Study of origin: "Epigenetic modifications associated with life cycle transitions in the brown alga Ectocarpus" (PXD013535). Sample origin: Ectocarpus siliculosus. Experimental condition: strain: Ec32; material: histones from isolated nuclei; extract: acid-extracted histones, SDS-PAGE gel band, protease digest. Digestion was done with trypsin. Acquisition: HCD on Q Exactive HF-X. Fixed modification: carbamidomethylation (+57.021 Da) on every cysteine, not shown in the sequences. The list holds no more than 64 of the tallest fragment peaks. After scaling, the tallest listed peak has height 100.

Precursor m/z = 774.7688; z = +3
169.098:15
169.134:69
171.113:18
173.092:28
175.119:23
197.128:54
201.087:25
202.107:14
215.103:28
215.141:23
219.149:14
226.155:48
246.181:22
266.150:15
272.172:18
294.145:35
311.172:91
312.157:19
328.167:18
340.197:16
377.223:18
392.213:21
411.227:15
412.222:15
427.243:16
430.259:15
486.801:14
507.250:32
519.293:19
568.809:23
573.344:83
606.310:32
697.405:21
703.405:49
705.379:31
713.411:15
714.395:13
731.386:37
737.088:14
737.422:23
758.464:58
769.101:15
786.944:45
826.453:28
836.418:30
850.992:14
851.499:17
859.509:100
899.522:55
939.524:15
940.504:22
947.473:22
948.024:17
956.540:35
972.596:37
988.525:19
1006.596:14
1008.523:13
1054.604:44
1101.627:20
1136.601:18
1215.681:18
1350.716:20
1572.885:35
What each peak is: 246.18 y2 +VK, 377.22 y3 +M, 573.34 y5 +PV, 758.46 y7 +GK, 859.51 y8 +T, 430.26 y8^2, 972.60 y9 +L, 486.80 y9^2, 1101.63 y10 +E, 1215.68 y11 +N, 1572.89 y14 +PFL, 786.94 y14^2, 850.99 y15^2 +K, 899.52 y16^2 +P, 956.54 y17^2 +N, 1054.60 y19^2 +PV, 703.41 y19^3, 737.09 y20^3 +T, 215.10 b2 +[Acetyl]-AT, 312.16 b3 +P, 411.23 b4 +V, 1350.72 b12, 948.02 y17-17^2, 294.15 b3-18, 769.10 precursor-17^3, 169.13 internal PV-28, 197.13 internal PV, 215.14 internal LT, 226.16 internal PK, 311.17 internal PVN, 328.17 internal PVM, 340.20 internal NPK, 412.22 internal TPVN, 697.41 internal PKPFLN, 737.42 y20^3 13C, 851.50 y15^2 13C
First choice: [Acetyl]-ATPVNPKPFLNELTGKPVMVK [0.99]
Mods: acetylation on the N-terminus
Calculated monoisotopic mass: 2321.2817 Da
Mass error: +1.2 ppm
Explained intensity: 67%
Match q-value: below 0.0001
From protein: Sm protein F (SmF, D7FWG1)
Residues: 2-22